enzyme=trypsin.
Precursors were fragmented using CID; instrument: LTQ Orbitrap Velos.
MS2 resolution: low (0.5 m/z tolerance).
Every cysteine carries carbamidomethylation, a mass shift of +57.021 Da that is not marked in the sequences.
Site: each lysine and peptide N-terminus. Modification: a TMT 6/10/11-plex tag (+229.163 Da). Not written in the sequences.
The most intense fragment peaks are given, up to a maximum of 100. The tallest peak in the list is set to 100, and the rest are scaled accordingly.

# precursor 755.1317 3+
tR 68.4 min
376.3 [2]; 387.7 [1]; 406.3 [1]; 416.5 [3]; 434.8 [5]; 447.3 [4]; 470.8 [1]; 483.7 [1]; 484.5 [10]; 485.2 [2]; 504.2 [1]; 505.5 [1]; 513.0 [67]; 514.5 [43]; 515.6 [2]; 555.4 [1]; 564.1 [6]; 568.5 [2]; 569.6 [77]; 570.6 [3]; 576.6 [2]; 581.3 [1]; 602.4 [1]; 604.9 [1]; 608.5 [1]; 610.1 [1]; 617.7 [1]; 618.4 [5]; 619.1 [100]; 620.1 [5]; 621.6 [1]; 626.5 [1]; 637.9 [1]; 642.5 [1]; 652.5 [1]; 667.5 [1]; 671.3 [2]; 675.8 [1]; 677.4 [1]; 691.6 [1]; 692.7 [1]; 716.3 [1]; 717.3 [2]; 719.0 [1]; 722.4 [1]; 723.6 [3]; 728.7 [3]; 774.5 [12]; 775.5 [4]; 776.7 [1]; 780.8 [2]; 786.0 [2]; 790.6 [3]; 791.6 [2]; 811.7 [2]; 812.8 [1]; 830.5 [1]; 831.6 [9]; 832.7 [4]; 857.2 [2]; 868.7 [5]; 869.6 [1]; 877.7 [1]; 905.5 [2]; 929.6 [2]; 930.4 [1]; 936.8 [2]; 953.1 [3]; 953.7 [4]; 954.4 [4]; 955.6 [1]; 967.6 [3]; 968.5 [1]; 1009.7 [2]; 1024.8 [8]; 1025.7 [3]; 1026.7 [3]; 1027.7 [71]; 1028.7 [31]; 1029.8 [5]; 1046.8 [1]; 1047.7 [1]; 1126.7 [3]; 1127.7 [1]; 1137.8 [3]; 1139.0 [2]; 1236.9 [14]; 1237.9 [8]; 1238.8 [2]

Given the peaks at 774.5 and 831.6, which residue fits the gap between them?
The distance between the peaks is 57.1, which fits the residue mass of glycine (G), 57.0.

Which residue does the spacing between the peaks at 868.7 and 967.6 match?
The residue matching the gap of 98.9 is valine (V), residue mass 99.1.

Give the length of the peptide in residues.
Residue count: 19.

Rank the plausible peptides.
LLAVNAGVGLVPVGPTEAK 0.99

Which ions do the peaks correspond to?
376.3 is y1; 447.3 is y2; 774.5 is y5; 831.6 is y6; 416.5 is y6++; 1027.7 is y8; 514.5 is y8++; 1126.7 is y9; 564.1 is y9++; 811.7 is b6; 868.7 is b7; 967.6 is b8; 484.5 is b8++; 1024.8 is b9; 513.0 is b9++; 1137.8 is b10; 569.6 is b10++; 1236.9 is b11; 619.1 is b11++; 723.6 is b5-NH3; 775.5 is y5 isotope; 812.8 is b6 isotope; 832.7 is y6 isotope; 869.6 is b7 isotope; 968.5 is b8 isotope; 1025.7 is b9 isotope; 1028.7 is y8 isotope; 1127.7 is y9 isotope; 1139.0 is b10 isotope; 1237.9 is b11 isotope

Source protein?
IPT/TIG domain-containing protein (PCAL00307_LOCUS12228, A0A7S3ZX14), residues 315 to 333; it is shared, with other genes numbering 1.